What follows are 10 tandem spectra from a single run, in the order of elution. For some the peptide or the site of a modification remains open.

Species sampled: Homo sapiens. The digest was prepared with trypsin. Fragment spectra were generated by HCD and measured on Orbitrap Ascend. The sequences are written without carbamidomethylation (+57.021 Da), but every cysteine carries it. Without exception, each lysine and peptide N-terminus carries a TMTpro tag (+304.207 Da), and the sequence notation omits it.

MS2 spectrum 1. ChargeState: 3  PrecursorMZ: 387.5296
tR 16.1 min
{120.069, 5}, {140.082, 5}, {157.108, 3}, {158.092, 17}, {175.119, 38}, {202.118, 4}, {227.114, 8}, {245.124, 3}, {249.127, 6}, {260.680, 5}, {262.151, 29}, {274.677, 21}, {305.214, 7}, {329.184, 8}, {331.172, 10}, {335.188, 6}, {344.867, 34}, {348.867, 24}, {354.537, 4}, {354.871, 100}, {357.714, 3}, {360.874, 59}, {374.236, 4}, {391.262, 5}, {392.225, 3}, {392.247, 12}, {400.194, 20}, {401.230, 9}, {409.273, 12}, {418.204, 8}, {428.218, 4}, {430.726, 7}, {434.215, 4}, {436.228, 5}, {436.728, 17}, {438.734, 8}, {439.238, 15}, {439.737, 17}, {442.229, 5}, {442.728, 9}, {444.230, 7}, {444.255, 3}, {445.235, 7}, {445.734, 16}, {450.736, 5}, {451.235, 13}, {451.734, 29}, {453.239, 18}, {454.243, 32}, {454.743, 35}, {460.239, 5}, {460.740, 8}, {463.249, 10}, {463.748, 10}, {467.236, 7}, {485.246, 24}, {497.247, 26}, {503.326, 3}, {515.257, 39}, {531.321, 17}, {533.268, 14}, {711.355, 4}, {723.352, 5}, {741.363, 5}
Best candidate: SRSPS[+79.9663]SR
Certainty: 55%
Competing matches: SRS[+79.9663]PSSR, probability 40%
Positional isomers that this scan does not fully resolve.
Taxon: Homo sapiens
Ion assignments (best match):
- 157.108: y1-H2O
- 158.092: y1-NH3
- 175.119: y1
- 245.124: y2-NH3
- 262.151: y2
- 274.677: b2++
- 305.214: cleaved tag
- 331.172: y3-H3PO4
- 354.871: precursor-H3PO4+++
- 357.714: b4-H2O++
- 392.247: b1
- 401.230: b5-H3PO4++
- 428.218: y4-H3PO4
- 515.257: y5-H3PO4
- 531.321: b2-NH3

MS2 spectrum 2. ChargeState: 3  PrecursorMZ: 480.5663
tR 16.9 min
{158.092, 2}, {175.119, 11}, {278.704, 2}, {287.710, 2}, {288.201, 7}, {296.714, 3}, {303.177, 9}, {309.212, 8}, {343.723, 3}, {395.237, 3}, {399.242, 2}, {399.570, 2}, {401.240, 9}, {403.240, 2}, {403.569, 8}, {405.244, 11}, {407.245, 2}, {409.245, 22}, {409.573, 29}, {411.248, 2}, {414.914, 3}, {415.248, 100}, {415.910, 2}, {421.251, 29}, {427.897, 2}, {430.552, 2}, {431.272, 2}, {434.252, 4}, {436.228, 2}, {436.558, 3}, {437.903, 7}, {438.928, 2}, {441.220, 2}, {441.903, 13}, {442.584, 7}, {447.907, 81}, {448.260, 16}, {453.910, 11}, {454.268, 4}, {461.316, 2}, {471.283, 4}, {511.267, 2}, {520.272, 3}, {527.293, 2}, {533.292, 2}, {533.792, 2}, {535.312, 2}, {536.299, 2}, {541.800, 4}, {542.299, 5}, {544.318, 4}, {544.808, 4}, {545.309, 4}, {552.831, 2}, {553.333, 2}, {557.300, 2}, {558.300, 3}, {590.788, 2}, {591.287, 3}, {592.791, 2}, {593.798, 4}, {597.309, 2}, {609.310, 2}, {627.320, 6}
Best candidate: RRS[+79.9663]VSS[+79.9663]QR
Certainty: 75%
Competing matches: RRS[+79.9663]VS[+79.9663]SQR, probability 20%
Positional isomers that this scan does not fully resolve.
Taxon: Homo sapiens
Ion assignments (best match):
- 158.092: y1-NH3
- 175.119: y1
- 303.177: y2
- 309.212: b2++
- 343.723: b3-H3PO4++
- 447.907: precursor-H3PO4+++
- 461.316: b1
- 520.272: b6-H3PO4++
- 558.300: y5-H3PO4

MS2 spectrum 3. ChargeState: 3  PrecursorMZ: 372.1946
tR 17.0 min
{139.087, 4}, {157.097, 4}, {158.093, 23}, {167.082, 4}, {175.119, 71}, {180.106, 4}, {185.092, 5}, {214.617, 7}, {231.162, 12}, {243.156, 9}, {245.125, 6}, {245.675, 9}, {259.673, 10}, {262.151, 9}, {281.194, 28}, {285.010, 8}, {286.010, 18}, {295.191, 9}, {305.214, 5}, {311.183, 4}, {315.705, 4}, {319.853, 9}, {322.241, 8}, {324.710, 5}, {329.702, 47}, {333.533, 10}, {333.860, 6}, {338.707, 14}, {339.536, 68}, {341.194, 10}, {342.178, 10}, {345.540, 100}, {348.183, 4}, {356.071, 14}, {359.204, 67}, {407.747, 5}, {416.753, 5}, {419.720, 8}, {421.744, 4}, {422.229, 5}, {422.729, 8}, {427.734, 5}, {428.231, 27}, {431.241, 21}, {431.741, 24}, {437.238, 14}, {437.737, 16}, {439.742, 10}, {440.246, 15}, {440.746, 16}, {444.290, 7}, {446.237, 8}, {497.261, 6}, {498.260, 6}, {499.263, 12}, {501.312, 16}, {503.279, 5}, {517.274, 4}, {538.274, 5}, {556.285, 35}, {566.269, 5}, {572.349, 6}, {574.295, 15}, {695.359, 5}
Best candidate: RGAS[+79.9663]PSR
Certainty: 99%
Mods: phosphorylation on S4
Ion assignments:
- 157.097: internal PS-CO
- 158.093: y1-NH3
- 167.082: internal PS-H2O
- 175.119: y1
- 180.106: y3++
- 185.092: internal PS
- 214.617: y4-H3PO4++
- 231.162: b1++
- 245.125: y2-NH3
- 259.673: b2++
- 262.151: y2
- 295.191: b3++
- 305.214: cleaved tag
- 329.702: b4-H3PO4++
- 339.536: precursor-H3PO4+++
- 341.194: y3-H2O
- 342.178: y3-NH3
- 359.204: y3
- 421.744: b6-H3PO4++
- 428.231: y4-H3PO4
- 499.263: y5-H3PO4
- 501.312: b2-NH3
- 556.285: y6-H3PO4
- 572.349: b3-NH3

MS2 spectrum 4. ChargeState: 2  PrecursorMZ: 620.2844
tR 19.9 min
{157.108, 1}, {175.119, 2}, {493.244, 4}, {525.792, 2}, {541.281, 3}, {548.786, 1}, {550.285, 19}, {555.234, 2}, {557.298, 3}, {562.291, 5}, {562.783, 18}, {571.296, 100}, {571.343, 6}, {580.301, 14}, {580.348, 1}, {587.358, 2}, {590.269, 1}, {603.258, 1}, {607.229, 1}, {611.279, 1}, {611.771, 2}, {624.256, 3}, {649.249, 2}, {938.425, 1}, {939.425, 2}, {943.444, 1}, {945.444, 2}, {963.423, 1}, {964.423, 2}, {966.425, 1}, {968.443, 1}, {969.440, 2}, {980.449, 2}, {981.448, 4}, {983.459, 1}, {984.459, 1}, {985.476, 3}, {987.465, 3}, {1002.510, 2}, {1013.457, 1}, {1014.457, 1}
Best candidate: GRS[+79.9663]YCGR
Certainty: 95%
Mods: phosphorylation on S3 | Taxon: Homo sapiens
Ion assignments:
- 157.108: y1-H2O
- 175.119: y1
- 555.234: y4
- 571.296: precursor-H3PO4++
- 587.358: b3-H3PO4
- 611.279: precursor-H2O++
- 611.771: precursor-NH3++
- 624.256: y5-H3PO4

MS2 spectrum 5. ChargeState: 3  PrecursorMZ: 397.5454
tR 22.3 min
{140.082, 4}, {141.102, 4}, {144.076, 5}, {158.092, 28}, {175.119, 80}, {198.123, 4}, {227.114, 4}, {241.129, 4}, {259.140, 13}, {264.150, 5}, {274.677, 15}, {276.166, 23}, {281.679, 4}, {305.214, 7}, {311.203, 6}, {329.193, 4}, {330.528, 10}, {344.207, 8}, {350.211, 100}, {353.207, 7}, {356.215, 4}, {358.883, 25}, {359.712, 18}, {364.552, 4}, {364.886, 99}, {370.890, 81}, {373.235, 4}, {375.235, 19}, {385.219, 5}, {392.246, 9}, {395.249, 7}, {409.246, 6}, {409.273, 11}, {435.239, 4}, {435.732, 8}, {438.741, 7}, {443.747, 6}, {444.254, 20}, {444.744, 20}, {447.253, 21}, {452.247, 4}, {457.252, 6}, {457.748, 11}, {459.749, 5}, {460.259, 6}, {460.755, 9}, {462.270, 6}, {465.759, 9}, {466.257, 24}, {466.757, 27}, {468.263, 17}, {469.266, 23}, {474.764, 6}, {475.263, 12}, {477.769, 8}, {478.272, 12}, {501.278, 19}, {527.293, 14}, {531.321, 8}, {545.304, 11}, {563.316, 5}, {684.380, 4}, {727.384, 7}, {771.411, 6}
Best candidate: SRTS[+79.9663]VTR
Certainty: 65%
Competing matches: SRT[+79.9663]SVTR, probability 30%
Positional isomers that this scan does not fully resolve.
Taxon: Homo sapiens
Ion assignments (best match):
- 158.092: y1-NH3
- 175.119: y1
- 259.140: y2-NH3
- 274.677: b2++
- 276.166: y2
- 305.214: cleaved tag
- 359.712: b4-H3PO4++
- 364.886: precursor-H3PO4+++
- 375.235: y3
- 392.246: b1
- 409.246: b5-H3PO4++
- 444.254: y4-H3PO4
- 531.321: b2-NH3
- 545.304: y5-H3PO4

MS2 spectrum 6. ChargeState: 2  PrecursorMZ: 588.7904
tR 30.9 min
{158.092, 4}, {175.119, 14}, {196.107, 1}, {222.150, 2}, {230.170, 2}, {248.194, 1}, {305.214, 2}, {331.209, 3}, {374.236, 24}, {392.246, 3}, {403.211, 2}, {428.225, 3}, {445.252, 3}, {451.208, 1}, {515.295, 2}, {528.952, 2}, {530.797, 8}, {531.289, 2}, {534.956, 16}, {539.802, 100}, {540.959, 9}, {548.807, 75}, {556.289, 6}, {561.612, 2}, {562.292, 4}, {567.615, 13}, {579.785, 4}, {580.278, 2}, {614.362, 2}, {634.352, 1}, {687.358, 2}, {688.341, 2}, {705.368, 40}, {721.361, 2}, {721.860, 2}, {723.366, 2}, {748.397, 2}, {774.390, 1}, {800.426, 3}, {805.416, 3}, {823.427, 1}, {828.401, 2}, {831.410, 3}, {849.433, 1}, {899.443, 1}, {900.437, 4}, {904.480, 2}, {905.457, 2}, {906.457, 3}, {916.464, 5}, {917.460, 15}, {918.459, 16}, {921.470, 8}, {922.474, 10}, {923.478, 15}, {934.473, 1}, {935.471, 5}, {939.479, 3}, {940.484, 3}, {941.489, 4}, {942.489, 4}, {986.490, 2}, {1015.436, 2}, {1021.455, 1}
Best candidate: S[+79.9663]PYNGVR
Certainty: 99%
Mods: phosphorylation on S1 | Taxon: Homo sapiens
Ion assignments:
- 158.092: y1-NH3
- 175.119: y1
- 305.214: cleaved tag
- 331.209: y3
- 428.225: y4-NH3
- 445.252: y4
- 539.802: precursor-H3PO4++
- 579.785: precursor-H2O++
- 580.278: precursor-NH3++
- 634.352: b3-H3PO4
- 688.341: y6-NH3
- 705.368: y6
- 748.397: b4-H3PO4
- 805.416: b5-H3PO4
- 904.480: b6-H3PO4

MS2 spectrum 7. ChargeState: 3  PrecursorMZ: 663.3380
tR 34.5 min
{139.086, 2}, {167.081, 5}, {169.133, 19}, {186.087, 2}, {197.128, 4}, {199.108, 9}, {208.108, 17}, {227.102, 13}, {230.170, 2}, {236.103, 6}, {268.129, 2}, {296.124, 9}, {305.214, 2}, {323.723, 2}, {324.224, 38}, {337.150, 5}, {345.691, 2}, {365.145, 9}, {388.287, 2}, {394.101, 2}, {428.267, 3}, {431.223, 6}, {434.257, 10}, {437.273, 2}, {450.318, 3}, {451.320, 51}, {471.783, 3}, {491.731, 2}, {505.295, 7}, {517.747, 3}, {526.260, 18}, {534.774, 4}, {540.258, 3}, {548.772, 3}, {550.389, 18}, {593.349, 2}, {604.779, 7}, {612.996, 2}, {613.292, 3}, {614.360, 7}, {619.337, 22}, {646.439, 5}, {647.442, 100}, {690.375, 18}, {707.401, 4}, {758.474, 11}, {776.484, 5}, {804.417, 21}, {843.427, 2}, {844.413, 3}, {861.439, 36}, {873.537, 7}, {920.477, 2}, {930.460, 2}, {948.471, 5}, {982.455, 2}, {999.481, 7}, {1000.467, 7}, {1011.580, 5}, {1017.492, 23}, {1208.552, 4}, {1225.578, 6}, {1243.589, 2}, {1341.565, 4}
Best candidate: EANANGSS[+79.9663]PEPVK
Certainty: 99%
Mods: phosphorylation on S8 | Taxon: Homo sapiens
Ion assignments:
- 169.133: internal PV-CO
- 186.087: internal AN
- 197.128: internal PV
- 199.108: internal PE-CO
- 227.102: internal PE
- 305.214: cleaved tag
- 324.224: y3++
- 394.101: internal S[+79.9663]PE
- 428.267: y5-H2O++
- 434.257: b1
- 437.273: y5++
- 451.320: y1
- 471.783: y6-H3PO4++
- 505.295: b2
- 550.389: y2
- 619.337: b3
- 647.442: y3
- 690.375: b4
- 758.474: y4-H2O
- 776.484: y4
- 804.417: b5
- 843.427: b6-H2O
- 844.413: b6-NH3
- 861.439: b6
- 873.537: y5
- 920.477: a7
- 930.460: b7-H2O
- 948.471: b7
- 1017.492: b8-H3PO4
- 1243.589: b10-H3PO4
- 1341.565: b10

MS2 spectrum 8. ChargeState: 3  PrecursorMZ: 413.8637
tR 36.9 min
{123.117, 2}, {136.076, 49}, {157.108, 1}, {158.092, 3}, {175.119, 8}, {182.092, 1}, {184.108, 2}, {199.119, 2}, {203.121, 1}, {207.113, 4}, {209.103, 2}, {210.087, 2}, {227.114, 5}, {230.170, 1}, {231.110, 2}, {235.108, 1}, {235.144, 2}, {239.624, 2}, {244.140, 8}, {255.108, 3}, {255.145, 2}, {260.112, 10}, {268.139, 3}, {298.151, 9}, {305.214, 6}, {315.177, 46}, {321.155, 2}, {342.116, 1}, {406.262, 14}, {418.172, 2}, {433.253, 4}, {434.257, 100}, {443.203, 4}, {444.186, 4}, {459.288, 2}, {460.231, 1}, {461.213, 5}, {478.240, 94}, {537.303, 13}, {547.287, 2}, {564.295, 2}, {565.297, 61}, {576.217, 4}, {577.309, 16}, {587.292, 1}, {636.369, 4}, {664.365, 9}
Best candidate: EMVYAS[+79.9663]R
Certainty: 99%
Mods: phosphorylation on S6 | Taxon: Homo sapiens
Ion assignments:
- 136.076: Imm-Y
- 157.108: y1-H2O
- 158.092: y1-NH3
- 175.119: y1
- 207.113: internal YA-CO
- 235.108: internal YA
- 239.624: y4-H3PO4++
- 244.140: y2-H3PO4
- 305.214: cleaved tag
- 315.177: y3-H3PO4
- 342.116: y2
- 406.262: a1
- 434.257: b1
- 478.240: y4-H3PO4
- 537.303: a2
- 547.287: b2-H2O
- 565.297: b2
- 576.217: y4
- 577.309: y5-H3PO4
- 636.369: a3
- 664.365: b3

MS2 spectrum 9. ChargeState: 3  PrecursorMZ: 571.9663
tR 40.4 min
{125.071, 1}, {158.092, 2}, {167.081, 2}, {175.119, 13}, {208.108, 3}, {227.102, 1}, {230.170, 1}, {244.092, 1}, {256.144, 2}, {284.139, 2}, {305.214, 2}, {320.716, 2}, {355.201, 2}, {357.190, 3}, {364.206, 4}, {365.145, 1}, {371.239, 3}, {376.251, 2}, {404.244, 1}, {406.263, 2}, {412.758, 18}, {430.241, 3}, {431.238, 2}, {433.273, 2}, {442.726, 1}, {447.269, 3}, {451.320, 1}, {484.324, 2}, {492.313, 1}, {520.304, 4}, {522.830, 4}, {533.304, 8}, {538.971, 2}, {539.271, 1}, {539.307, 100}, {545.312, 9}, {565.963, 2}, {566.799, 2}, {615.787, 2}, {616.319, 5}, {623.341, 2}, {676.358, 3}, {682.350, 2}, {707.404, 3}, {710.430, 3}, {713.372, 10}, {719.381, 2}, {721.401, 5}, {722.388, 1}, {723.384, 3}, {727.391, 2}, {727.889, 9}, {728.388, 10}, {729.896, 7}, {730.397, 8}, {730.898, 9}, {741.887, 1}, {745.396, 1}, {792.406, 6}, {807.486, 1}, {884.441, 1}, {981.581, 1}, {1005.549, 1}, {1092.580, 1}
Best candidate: TTSES[+79.9663]PSRLPVR
Certainty: 99%
Mods: phosphorylation on S5 | Taxon: Homo sapiens
Ion assignments:
- 158.092: y1-NH3
- 175.119: y1
- 305.214: cleaved tag
- 320.716: y5++
- 371.239: y3
- 404.244: y7-NH3++
- 406.263: b1
- 412.758: y7++
- 447.269: y8-H3PO4++
- 484.324: y4
- 539.307: precursor-H3PO4+++
- 565.963: precursor-H2O+++
- 566.799: b8-H3PO4++
- 615.787: b8++
- 623.341: b9-H3PO4++
- 710.430: y6-NH3
- 721.401: b11-H3PO4++
- 723.384: b4
- 792.406: b5-H3PO4
- 807.486: y7-NH3

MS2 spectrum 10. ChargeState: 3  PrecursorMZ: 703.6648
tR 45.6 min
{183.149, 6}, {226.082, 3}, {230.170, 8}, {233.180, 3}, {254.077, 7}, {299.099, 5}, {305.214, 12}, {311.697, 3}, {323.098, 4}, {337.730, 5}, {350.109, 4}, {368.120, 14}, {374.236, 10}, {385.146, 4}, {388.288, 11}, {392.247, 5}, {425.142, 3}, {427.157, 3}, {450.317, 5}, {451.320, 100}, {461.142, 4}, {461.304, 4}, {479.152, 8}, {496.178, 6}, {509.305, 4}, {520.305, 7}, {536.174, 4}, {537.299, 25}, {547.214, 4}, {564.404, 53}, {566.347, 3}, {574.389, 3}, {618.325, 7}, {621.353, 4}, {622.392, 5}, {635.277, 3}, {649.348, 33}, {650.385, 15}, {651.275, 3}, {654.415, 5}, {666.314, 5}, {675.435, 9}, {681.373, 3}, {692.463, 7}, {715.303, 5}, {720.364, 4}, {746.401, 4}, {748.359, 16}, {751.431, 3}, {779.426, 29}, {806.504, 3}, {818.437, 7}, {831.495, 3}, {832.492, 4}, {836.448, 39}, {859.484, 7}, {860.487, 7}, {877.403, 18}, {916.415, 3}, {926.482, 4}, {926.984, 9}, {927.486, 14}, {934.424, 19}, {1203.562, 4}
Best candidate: S[+79.9663]YLEGSS[+79.9663]DNQLK
Certainty: 80%
Competing matches: S[+79.9663]YLEGS[+79.9663]SDNQLK, probability 20%
Positional isomers that this scan does not fully resolve.
Taxon: Homo sapiens
Ion assignments (best match):
- 305.214: cleaved tag
- 451.320: y1
- 537.299: b2-H3PO4
- 564.404: y2
- 635.277: b2
- 650.385: b3-H3PO4
- 675.435: y3-NH3
- 692.463: y3
- 720.364: a3
- 748.359: b3
- 779.426: b4-H3PO4
- 806.504: y4
- 836.448: b5-H3PO4
- 877.403: b4
- 916.415: b5-H2O
- 934.424: b5